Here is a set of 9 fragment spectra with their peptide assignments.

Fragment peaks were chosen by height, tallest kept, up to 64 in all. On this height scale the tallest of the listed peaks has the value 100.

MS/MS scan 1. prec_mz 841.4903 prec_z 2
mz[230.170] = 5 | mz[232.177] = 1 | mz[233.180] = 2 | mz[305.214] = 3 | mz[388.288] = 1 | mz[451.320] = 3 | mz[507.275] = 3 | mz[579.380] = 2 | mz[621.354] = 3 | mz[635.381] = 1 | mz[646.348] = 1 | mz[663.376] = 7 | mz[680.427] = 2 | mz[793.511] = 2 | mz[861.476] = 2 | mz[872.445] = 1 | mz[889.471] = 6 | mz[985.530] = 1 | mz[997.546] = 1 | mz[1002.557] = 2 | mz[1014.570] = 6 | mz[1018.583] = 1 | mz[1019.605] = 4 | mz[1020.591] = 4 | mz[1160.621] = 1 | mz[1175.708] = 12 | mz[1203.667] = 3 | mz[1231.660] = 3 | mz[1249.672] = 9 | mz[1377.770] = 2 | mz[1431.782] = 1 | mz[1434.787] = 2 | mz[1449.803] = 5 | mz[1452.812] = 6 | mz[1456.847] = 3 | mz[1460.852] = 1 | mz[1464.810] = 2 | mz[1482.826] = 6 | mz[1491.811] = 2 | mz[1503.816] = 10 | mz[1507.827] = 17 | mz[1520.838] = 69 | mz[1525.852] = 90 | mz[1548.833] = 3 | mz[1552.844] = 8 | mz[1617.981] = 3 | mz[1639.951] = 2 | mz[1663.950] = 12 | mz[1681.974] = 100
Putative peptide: (+304.21)-SDRPELTGAK(+304.21)
P(correct): 90%
Competing matches: none close
Molecular formula: C60[13C]14H126N16[15N]4O23 | Monoisotopic mass: 1680.9656 Da | From protein: Electron transfer flavoprotein subunit alpha, mitochondrial (ETFA, P13804)
Peak labels: y1+ (451.320); y3+ (579.380); y4+ (680.427); y5+ (793.511); y7+ (1019.605); y8+ (1175.708); b2+ (507.275); b3+ (663.376); b5+ (889.471); b6+ (1002.557); b8+ (1160.621); b9+ (1231.660); b3-NH3+ (646.348); b5-NH3+ (872.445); b6-NH3+ (985.530); a3+ (635.381); a5+ (861.476); a9+ (1203.667); precursor+ (1681.974); tag ion (305.214)

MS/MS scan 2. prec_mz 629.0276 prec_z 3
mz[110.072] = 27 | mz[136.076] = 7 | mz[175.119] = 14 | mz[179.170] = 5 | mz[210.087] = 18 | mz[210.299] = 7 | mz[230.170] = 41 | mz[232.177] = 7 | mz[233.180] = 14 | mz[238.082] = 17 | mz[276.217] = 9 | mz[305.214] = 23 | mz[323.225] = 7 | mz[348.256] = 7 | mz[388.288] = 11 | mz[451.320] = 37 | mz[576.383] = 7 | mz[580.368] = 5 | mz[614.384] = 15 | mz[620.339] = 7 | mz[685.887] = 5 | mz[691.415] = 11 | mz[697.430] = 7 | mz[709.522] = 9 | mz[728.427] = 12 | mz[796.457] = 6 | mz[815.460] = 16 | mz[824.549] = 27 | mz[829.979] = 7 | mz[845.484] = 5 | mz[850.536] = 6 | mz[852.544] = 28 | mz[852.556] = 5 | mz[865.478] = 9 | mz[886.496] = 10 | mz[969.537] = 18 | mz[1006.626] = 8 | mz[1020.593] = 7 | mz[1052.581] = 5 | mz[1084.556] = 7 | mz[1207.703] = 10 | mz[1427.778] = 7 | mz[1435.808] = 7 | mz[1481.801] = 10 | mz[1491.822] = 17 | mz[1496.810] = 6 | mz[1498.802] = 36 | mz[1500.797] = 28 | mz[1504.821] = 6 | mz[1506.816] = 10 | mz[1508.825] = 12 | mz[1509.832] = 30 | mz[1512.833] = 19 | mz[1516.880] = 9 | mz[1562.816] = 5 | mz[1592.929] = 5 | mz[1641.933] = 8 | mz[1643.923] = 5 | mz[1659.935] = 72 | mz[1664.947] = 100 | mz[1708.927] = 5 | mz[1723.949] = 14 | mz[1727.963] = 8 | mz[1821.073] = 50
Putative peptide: (+304.21)-K(+304.21)DM(+15.99)ASNYK(+304.21)
P(correct): 99%
Competing matches: none close
Molecular formula: C64[13C]21H140N14[15N]6O24S | Monoisotopic mass: 1884.0597 Da | From protein: Myoglobin (MB, P02144)
Peak labels: y1+ (451.320); y2+ (614.384); y3+ (728.427); y4+ (815.460); y5+ (886.496); b2+ (852.544); y6-CH4SO+ (969.537); y7-CH4SO+ (1084.556); a1+ (709.522); a2+ (824.549); Imm-Y (136.076); tag ion (305.214)

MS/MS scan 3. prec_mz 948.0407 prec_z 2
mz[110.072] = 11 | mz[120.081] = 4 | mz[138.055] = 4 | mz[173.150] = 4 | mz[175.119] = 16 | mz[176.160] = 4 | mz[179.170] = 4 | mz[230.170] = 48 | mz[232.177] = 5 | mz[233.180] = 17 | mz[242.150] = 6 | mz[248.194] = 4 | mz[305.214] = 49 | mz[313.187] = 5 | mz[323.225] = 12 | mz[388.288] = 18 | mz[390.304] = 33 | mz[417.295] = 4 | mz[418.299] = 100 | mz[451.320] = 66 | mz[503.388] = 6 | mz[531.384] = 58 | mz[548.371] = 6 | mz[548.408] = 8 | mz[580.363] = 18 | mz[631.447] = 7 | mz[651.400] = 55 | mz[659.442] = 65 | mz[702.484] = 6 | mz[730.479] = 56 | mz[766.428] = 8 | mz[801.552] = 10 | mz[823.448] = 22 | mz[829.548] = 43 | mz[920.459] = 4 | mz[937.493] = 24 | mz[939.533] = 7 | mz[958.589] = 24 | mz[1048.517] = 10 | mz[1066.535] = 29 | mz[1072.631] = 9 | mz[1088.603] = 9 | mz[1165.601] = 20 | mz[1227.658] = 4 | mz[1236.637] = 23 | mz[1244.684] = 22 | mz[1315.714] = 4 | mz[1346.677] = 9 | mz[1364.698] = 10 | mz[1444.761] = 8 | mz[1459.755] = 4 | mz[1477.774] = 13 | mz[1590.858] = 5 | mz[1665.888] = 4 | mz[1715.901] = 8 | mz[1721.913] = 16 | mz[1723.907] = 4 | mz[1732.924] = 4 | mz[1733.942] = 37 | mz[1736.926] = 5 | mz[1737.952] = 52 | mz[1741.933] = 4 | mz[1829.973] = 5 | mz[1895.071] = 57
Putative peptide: (+304.21)-LLQAVENGDAEK(+304.21)
P(correct): 99%
Competing matches: none close
Molecular formula: C70[13C]14H141N17[15N]4O27 | Monoisotopic mass: 1894.0657 Da | From protein: Ankycorbin (RAI14, Q9P0K7)
Peak labels: y1+ (451.320); y2+ (580.363); y3+ (651.400); y4+ (766.428); y5+ (823.448); y6+ (937.493); y7+ (1066.535); y8+ (1165.601); y9+ (1236.637); y10+ (1364.698); y11+ (1477.774); b1+ (418.299); b2+ (531.384); b3+ (659.442); b4+ (730.479); b5+ (829.548); b6+ (958.589); b7+ (1072.631); b9+ (1244.684); b10+ (1315.714); b11+ (1444.761); y6-NH3+ (920.459); y7-H2O+ (1048.517); y10-H2O+ (1346.677); b9-NH3+ (1227.658); a1+ (390.304); a2+ (503.388); a3+ (631.447); a4+ (702.484); a5+ (801.552); precursor-NH3++ (939.533); precursor+ (1895.071); internal LQ (242.150); internal LQA (313.187); tag ion (305.214)

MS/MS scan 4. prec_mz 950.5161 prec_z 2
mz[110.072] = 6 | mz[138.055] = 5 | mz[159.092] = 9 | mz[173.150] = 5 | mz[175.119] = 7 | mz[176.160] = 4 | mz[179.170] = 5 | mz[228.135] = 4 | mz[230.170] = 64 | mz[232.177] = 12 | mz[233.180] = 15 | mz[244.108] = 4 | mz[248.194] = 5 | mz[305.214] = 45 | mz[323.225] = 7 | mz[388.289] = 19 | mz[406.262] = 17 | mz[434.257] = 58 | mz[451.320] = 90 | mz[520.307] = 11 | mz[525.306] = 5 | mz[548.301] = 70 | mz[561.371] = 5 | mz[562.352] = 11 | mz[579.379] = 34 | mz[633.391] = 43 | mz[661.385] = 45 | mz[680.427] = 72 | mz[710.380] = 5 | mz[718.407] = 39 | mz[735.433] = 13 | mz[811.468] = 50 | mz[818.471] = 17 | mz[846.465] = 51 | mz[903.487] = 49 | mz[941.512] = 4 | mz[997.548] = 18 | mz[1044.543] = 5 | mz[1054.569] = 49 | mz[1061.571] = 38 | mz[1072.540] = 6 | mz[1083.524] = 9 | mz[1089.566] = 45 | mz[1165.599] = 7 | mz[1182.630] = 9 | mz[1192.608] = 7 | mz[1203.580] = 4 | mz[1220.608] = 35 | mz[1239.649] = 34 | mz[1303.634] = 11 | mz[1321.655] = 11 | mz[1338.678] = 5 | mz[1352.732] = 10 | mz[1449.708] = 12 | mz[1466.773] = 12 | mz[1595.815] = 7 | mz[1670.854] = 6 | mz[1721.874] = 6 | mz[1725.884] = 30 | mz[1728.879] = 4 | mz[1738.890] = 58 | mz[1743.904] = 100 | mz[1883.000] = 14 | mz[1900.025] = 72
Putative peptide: (+304.21)-ENLGQGWMTQK(+304.21)
P(correct): 99%
Competing matches: none close
Molecular formula: C71[13C]14H136N18[15N]4O24S | Monoisotopic mass: 1899.0170 Da | From protein: Epoxide hydrolase 1 (EPHX1, P07099)
Peak labels: y1+ (451.320); y2+ (579.379); y3+ (680.427); y4+ (811.468); y5+ (997.548); y6+ (1054.569); y7+ (1182.630); y8+ (1239.649); y9+ (1352.732); y10+ (1466.773); b1+ (434.257); b2+ (548.301); b3+ (661.385); b4+ (718.407); b5+ (846.465); b6+ (903.487); b7+ (1089.566); b8+ (1220.608); b9+ (1321.655); b10+ (1449.708); y2-H2O+ (561.371); y2-NH3+ (562.352); y7-NH3+ (1165.599); b7-NH3+ (1072.540); b8-NH3+ (1203.580); b9-H2O+ (1303.634); a1+ (406.262); a2+ (520.307); a3+ (633.391); a5+ (818.471); a7+ (1061.571); a8+ (1192.608); precursor-H2O++ (941.512); precursor+ (1900.025); internal NL (228.135); internal GW (244.108); Imm-W (159.092); tag ion (305.214)

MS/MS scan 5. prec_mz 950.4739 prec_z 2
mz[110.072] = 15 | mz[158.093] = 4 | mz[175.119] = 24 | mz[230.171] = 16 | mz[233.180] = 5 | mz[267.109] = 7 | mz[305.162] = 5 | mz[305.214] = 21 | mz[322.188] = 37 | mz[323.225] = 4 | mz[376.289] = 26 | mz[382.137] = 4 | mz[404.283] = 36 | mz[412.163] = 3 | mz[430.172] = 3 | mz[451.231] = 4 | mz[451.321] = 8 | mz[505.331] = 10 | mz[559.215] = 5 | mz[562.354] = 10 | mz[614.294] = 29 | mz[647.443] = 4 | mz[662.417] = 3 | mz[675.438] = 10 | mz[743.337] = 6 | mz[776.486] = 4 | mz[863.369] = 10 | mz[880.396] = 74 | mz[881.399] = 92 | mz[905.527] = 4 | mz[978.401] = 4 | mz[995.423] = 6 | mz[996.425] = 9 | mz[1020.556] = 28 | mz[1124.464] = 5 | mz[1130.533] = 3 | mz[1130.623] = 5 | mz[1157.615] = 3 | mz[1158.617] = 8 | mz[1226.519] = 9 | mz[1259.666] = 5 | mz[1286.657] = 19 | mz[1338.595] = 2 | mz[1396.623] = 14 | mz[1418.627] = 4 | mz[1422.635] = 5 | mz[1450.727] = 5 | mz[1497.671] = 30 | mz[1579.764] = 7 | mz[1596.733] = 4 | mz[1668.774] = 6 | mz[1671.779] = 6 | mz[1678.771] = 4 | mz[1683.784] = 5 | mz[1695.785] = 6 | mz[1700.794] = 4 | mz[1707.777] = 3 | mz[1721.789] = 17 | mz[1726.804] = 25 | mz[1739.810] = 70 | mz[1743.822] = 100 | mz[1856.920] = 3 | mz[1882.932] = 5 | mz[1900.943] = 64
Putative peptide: (+304.21)-VTGLTEDHEYEFR
P(correct): 99%
Competing matches: none close
Molecular formula: C78[13C]7H127N19[15N]2O28 | Monoisotopic mass: 1898.9335 Da | From protein: Titin (TTN, Q8WZ42)
Peak labels: y1+ (175.119); y2+ (322.188); y3+ (451.231); y4+ (614.294); y5+ (743.337); y6+ (880.396); y7+ (995.423); y8+ (1124.464); y10+ (1338.595); b1+ (404.283); b2+ (505.331); b3+ (562.354); b4+ (675.438); b5+ (776.486); b6+ (905.527); b7+ (1020.556); b8+ (1157.615); b9+ (1286.657); y1-NH3+ (158.093); y2-NH3+ (305.162); y6-NH3+ (863.369); y7-NH3+ (978.401); a1+ (376.289); a4+ (647.443); internal EDH (382.137); internal HEY-H2O (412.163); internal HEY (430.172); internal HEYE (559.215); Imm-H (110.072); tag ion (305.214)

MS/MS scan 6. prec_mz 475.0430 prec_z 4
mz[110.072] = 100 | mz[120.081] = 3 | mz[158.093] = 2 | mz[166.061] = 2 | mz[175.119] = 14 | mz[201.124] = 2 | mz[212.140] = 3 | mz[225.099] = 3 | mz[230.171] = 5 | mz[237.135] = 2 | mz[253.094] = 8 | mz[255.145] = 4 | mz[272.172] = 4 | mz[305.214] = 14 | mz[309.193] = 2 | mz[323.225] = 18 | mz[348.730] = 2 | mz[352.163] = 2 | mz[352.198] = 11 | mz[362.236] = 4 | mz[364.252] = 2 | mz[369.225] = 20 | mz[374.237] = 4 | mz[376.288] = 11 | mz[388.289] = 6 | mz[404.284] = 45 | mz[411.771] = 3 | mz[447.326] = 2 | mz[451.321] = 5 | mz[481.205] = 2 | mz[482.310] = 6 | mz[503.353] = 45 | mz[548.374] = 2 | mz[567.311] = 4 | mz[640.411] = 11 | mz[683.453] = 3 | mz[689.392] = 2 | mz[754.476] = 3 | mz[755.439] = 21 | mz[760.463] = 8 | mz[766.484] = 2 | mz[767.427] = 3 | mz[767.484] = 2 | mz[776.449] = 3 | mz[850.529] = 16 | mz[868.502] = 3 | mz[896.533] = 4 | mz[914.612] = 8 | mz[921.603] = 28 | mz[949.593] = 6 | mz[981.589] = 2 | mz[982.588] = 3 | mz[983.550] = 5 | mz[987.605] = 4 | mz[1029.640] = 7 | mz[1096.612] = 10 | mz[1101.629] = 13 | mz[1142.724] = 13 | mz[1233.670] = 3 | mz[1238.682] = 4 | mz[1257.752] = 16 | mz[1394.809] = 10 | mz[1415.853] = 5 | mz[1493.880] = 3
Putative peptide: (+304.21)-VVHDLDK(+304.21)LPPR
P(correct): 99%
Competing matches: none close
Molecular formula: C74[13C]14H147N19[15N]4O22 | Monoisotopic mass: 1896.1442 Da | From protein: Mitochondrial inner membrane protein OXA1L (OXA1L, Q15070)
Peak labels: y1+ (175.119); y2+ (272.172); y3+ (369.225); y4+ (482.310); y5+ (914.612); y6+ (1029.640); y7+ (1142.724); y8+ (1257.752); y9+ (1394.809); y10+ (1493.880); b1+ (404.284); b2+ (503.353); b3+ (640.411); b4+ (755.439); b6+ (983.550); b7+ (1415.853); y1-NH3+ (158.093); y2-NH3+ (255.145); y3-NH3+ (352.198); y9-NH3++ (689.392); a1+ (376.288); internal HD-CO (225.099); internal VH (237.135); internal HD (253.094); internal VHD (352.163); internal HDLD (481.205); internal DLDK(+304.21) (776.449); Imm-H (110.072); tag ion (305.214)

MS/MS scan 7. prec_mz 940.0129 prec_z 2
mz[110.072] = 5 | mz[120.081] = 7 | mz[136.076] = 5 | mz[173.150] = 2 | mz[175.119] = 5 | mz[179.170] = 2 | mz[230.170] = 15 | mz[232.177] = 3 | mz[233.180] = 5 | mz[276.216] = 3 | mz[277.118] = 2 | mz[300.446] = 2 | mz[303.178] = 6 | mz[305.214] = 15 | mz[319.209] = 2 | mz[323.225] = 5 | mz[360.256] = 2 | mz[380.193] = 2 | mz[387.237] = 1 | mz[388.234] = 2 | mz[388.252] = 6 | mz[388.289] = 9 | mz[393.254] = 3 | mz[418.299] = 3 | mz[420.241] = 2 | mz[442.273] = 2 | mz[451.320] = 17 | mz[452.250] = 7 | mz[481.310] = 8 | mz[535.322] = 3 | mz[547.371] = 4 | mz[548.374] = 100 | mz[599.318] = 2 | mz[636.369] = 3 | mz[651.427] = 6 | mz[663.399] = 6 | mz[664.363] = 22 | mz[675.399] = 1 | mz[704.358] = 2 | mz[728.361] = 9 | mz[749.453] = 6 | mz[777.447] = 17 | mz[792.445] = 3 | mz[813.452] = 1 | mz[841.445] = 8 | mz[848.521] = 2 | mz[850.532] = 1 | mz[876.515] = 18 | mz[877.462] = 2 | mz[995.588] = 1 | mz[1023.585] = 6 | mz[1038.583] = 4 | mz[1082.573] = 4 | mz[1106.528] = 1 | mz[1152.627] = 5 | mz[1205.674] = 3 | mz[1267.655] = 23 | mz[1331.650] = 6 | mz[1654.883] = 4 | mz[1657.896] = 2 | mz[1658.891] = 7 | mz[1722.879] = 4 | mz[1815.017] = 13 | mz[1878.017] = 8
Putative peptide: (+304.21)-M(+15.99)FEIVFEDPK(+304.21)
P(correct): 99%
Competing matches: none close
Molecular formula: C75[13C]14H137N13[15N]4O24S | Monoisotopic mass: 1878.0094 Da | From protein: Bifunctional glutamate/proline--tRNA ligase (EPRS1, P07814)
Peak labels: y1+ (451.320); y2+ (548.374); y3+ (663.399); y4+ (792.445); y6+ (1038.583); b1+ (452.250); b2+ (599.318); b3+ (728.361); b4+ (841.445); b8+ (1331.650); b2-CH4SO+ (535.322); b3-CH4SO+ (664.363); b4-CH4SO+ (777.447); b5-CH4SO+ (876.515); b6-CH4SO+ (1023.585); b7-CH4SO+ (1152.627); b8-CH4SO+ (1267.655); a4+ (813.452); Imm-F (120.081); tag ion (305.214)

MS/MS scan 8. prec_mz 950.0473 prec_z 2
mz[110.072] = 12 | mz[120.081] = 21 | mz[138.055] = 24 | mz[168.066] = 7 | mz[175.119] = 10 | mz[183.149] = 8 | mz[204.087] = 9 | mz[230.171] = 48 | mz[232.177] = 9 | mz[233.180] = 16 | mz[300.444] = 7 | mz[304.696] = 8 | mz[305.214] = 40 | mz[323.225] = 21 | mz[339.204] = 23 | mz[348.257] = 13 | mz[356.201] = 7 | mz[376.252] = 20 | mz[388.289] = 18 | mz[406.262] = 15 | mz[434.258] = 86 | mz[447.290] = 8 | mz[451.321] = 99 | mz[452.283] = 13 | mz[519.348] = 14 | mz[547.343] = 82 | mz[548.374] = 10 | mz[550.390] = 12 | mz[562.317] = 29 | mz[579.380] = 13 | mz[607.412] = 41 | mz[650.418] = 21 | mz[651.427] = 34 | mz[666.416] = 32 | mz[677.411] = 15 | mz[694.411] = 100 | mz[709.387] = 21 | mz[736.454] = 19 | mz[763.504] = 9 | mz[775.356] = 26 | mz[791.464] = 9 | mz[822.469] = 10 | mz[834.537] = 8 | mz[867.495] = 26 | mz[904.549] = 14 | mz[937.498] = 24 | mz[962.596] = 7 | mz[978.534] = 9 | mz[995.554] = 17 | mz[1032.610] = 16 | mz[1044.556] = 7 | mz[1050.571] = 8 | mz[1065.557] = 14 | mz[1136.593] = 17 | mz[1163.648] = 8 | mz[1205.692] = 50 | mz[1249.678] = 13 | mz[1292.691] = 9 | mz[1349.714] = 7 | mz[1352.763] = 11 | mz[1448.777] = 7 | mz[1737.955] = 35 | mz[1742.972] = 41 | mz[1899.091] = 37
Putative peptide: (+304.21)-ELFPIQMEGVK(+304.21)
P(correct): 99%
Competing matches: none close
Molecular formula: C75[13C]14H145N15[15N]4O23S | Monoisotopic mass: 1898.0833 Da | From protein: Mitochondrial import receptor subunit TOM40 homolog (TOMM40, O96008)
Peak labels: y1+ (451.321); y2+ (550.390); y3+ (607.412); y4+ (736.454); y5+ (867.495); y6+ (995.554); y8+ (1205.692); y9+ (1352.763); b1+ (434.258); b2+ (547.343); b3+ (694.411); b4+ (791.464); b5+ (904.549); b6+ (1032.610); b7+ (1163.648); b8+ (1292.691); b9+ (1349.714); b10+ (1448.777); y6-NH3+ (978.534); a1+ (406.262); a2+ (519.348); a3+ (666.416); precursor+ (1899.091); internal PIQ (339.204); Imm-F (120.081); tag ion (305.214)

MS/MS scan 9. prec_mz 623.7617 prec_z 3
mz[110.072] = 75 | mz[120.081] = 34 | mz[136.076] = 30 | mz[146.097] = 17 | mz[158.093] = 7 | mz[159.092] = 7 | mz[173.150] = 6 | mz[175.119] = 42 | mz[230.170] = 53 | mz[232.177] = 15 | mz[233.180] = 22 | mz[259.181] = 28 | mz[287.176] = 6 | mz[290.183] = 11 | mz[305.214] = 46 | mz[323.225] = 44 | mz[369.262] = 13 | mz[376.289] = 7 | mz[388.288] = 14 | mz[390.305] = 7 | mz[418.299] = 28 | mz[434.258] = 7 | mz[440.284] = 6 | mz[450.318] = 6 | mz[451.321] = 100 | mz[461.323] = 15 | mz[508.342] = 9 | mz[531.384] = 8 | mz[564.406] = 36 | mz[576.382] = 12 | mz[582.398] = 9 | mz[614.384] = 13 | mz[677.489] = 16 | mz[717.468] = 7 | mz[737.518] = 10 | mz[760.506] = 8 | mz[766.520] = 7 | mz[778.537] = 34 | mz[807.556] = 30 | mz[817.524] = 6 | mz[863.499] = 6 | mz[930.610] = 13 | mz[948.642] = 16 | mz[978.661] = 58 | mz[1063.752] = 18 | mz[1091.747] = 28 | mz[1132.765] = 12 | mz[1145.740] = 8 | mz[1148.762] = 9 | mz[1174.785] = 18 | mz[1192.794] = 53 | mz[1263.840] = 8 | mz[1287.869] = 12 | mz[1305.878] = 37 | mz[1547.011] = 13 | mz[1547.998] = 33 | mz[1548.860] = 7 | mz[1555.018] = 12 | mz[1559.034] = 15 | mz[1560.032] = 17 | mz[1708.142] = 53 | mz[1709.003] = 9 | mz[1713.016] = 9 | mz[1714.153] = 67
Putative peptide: (+304.21)-K(+304.21)ALGITLIK(+304.21)
P(correct): 99%
Competing matches: none close
Molecular formula: C69[13C]21H160N14[15N]6O20 | Monoisotopic mass: 1868.2644 Da | From protein: Glycerol-3-phosphate dehydrogenase 1-like protein (GPD1L, Q8N335)
Peak labels: y1+ (451.321); y2+ (564.406); y3+ (677.489); y4+ (778.537); y6+ (948.642); y8+ (1132.765); b1+ (737.518); b1++ (369.262); b3++ (461.323); b4+ (978.661); b5+ (1091.747); b6+ (1192.794); b7+ (1305.878); b6-H2O+ (1174.785); b7-H2O+ (1287.869); a5+ (1063.752); tag ion (305.214)

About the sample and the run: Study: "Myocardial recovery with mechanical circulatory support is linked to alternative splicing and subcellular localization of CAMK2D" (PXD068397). Sample organism: Homo sapiens. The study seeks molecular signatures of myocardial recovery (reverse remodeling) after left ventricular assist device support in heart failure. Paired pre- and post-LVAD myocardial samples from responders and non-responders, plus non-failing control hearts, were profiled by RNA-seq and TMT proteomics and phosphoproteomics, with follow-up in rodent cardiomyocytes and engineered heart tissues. Digestion: trypsin. The data come from Q Exactive HF-X. The software merged each recognised isotope cluster into one peak at charge 1.